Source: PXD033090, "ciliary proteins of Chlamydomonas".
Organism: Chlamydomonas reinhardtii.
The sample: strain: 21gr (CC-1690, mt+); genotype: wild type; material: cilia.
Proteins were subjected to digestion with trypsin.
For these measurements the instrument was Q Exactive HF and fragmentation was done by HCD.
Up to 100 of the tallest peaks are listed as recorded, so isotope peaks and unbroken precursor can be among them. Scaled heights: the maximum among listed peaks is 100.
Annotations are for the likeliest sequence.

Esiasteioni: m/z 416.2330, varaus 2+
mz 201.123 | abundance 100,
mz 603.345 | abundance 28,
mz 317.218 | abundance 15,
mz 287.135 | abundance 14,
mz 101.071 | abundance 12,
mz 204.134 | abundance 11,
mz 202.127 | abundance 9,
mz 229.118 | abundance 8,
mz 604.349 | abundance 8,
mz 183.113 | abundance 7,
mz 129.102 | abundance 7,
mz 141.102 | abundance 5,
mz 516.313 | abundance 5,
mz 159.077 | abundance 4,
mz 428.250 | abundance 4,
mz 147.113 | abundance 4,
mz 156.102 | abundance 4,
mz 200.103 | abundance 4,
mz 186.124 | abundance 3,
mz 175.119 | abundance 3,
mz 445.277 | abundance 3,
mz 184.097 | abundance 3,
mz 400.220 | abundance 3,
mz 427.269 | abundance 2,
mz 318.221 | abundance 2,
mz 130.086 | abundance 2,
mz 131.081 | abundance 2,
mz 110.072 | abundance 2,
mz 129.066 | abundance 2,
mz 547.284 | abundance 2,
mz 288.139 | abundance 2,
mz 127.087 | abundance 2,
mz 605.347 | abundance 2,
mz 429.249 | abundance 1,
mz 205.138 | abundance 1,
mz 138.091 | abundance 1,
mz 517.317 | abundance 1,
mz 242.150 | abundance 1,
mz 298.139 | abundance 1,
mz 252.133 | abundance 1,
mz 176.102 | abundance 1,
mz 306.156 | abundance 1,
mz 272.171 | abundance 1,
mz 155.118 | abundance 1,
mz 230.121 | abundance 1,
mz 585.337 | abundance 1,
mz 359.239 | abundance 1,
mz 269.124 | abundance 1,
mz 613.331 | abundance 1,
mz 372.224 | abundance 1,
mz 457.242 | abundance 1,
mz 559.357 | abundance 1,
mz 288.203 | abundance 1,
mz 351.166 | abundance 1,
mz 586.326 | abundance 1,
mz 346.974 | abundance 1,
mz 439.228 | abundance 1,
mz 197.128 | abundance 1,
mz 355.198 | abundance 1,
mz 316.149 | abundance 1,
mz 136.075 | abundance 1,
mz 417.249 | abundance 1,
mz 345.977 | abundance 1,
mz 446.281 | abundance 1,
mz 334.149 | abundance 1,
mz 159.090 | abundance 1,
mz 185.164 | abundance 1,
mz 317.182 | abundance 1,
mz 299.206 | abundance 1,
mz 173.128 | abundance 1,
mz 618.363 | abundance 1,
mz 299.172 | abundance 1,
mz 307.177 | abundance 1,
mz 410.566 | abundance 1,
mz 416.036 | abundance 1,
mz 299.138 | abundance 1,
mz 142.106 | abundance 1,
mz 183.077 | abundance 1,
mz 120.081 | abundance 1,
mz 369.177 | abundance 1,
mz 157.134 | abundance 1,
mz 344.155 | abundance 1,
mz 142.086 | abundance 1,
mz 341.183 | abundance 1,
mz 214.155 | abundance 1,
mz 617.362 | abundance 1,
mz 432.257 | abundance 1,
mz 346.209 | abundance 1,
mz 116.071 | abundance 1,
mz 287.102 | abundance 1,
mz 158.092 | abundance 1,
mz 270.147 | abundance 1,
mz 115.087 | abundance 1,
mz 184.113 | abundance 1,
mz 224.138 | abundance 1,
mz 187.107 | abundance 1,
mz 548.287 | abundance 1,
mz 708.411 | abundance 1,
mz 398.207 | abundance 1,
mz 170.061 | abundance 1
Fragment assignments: 147.11 is y1; 204.13 is y2; 317.22 is y3; 445.28 is y4; 516.31 is y5; 603.35 is y6; 229.12 is b2; 316.15 is b3; 129.10 is y1-H2O; 130.09 is y1-NH3; 186.12 is y2-H2O; 187.11 is y2-NH3; 299.21 is y3-H2O; 427.27 is y4-H2O; 428.25 is y4-NH3; 585.34 is y6-H2O; 298.14 is b3-H2O; 369.18 is b4-H2O; 201.12 is a2; 131.08 is internal SA-CO; 159.08 is internal SA; 200.10 is internal AQ; 214.16 is internal QL-CO; 242.15 is internal QL; 269.12 is internal SAQ-H2O; 287.14 is internal SAQ; 299.17 is internal QLG; 400.22 is internal LSAQ; 101.07 is immonium Q; 202.13 is a2 isotope; 205.14 is y2 isotope; 230.12 is b2 isotope; 288.14 is internal SAQ isotope; 318.22 is y3 isotope; 429.25 is y4-NH3 isotope; 446.28 is y4 isotope; 517.32 is y5 isotope; 604.35 is y6 isotope; 605.35 is y6 2nd isotope
Match: DLSAQLGK
ID confidence: 99%
Modifications: none | Monoisotopic mass: 830.4498 Da | Precursor mass error: +2.0 ppm | Neutral mass: 830.451 Da | Stretches of unproven order: D1-L2